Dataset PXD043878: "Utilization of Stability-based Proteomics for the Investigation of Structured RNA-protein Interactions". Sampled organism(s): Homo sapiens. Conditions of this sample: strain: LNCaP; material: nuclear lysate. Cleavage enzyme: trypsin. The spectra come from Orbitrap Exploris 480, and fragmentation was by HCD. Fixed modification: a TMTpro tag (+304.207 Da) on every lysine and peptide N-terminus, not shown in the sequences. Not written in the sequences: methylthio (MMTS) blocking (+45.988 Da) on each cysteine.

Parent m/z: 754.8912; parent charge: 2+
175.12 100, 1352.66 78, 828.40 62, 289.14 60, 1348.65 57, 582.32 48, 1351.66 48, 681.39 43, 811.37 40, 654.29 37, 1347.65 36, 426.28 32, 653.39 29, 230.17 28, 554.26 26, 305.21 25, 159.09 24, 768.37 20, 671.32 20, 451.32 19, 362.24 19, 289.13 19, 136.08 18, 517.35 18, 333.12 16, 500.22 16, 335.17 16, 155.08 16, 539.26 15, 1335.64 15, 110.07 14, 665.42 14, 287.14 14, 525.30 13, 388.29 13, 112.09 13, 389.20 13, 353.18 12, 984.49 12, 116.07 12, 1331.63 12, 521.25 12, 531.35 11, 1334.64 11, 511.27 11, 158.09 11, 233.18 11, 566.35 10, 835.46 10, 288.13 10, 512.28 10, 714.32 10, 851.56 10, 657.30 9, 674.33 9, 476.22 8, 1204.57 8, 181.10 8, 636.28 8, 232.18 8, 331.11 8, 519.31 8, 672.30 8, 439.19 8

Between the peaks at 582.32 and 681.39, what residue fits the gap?
The gap comes to 99.07. The residue that fits is valine (V), residue mass 99.07.

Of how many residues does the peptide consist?
11 residues long.

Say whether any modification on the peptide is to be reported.
No, there is none to report.

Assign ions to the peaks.
175.12 [y1]; 476.22 [y3]; 674.33 [y5]; 828.40 [y7]; 984.49 [y9]; 362.24 [b1]; 525.30 [b2]; 582.32 [b3]; 681.39 [b4]; 835.46 [b6]; 158.09 [y1-17]; 657.30 [y5-17]; 714.32 [y6-17]; 811.37 [y7-17]; 653.39 [a4]; 353.18 [int PGPT]; 500.22 [int PTWD]; 539.26 [int PGPTW]; 654.29 [int PGPTWD]; 112.09 [Imm-R-17]; 136.08 [Imm-Y]; 159.09 [Imm-W]; 305.21 [whole tag]

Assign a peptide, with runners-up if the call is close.
GYGVPGPTWDR (99%)

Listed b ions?
b1, b2, b3, b4 and b6.